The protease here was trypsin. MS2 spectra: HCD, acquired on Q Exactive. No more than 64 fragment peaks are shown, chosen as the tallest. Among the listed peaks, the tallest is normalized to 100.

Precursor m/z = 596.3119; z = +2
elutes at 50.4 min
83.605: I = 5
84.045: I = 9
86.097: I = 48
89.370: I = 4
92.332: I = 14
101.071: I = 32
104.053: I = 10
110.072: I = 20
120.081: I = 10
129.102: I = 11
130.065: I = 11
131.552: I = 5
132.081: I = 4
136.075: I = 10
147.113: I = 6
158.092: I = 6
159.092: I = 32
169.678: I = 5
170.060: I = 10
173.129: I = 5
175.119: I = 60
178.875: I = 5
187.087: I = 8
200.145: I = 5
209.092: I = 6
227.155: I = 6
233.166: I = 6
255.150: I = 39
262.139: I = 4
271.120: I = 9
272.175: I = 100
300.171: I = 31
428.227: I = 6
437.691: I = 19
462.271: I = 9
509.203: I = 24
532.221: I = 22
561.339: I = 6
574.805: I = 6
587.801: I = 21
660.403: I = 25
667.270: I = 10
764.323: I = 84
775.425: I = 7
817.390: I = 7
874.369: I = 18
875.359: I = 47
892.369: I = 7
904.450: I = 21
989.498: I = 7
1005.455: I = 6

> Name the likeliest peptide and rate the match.
MREDVVSSIR
Confidence in the match: almost certain

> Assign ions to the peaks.
- immonium E-18, 84.045
- immonium L/I, 86.097
- immonium M, 104.053
- y1-17, 158.092
- y1, 175.119
- b2-17, 271.120
- y4, 462.271
- b4, 532.221
- y5, 561.339
- parent-17^2, 587.801
- y6, 660.403
- y7, 775.425
- b7, 817.390
Likely interfering peptide: WIQPSASC(cam)DK, 2+, precursor 596.28. Ions: y1 147.113, y2 262.139, b2 300.171, b3 428.227, y4 509.203, y6 667.270, y7 764.323